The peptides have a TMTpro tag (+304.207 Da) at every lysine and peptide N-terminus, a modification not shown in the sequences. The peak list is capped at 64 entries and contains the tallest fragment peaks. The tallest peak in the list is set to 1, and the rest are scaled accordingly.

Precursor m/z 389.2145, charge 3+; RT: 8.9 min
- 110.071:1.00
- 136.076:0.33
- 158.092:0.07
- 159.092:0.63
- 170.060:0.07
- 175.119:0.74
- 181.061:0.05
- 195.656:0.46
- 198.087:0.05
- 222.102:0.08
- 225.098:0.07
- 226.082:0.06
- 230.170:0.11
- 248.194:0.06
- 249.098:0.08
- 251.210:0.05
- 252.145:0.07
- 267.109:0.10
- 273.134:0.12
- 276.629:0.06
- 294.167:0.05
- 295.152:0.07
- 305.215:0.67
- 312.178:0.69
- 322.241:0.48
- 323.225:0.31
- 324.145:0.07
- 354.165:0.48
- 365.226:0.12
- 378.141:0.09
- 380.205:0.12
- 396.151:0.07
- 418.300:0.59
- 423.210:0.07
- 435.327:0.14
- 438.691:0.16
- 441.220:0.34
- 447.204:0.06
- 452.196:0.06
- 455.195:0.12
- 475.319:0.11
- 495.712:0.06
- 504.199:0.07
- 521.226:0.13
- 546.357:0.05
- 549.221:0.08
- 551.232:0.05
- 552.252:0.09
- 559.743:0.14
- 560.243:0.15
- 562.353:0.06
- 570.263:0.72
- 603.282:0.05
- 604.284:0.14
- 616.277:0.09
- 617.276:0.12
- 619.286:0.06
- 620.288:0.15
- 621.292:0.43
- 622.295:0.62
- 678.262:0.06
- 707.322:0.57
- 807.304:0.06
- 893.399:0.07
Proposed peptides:
  LGSYEHR [99%]
Formula: C45[13C]7H81N13[15N]2O15
Error: +0.4 ppm
Matched intensity: 37%
Backbone bonds with an ion: 6 of 6
Order not fixed by the main ion series: none
Explained peaks: 110.071 -> H immonium, 136.076 -> Y immonium, 158.092 -> y1-NH3+, 175.119 -> y1+, 294.167 -> y2-H2O+, 295.152 -> y2-NH3+, 305.215 -> intact tag, 312.178 -> y2+, 418.300 -> b1+, 423.210 -> y3-H2O+, 441.220 -> y3+, 475.319 -> b2+, 562.353 -> b3+, 604.284 -> y4+

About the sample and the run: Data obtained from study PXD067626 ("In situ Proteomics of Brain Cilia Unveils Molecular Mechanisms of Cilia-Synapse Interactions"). The sample under study is from Mus musculus. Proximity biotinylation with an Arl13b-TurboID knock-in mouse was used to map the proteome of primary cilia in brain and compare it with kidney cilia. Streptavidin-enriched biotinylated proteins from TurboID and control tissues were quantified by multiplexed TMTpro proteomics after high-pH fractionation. Protein cleavage by trypsin. The technique used to fragment the peptides was HCD.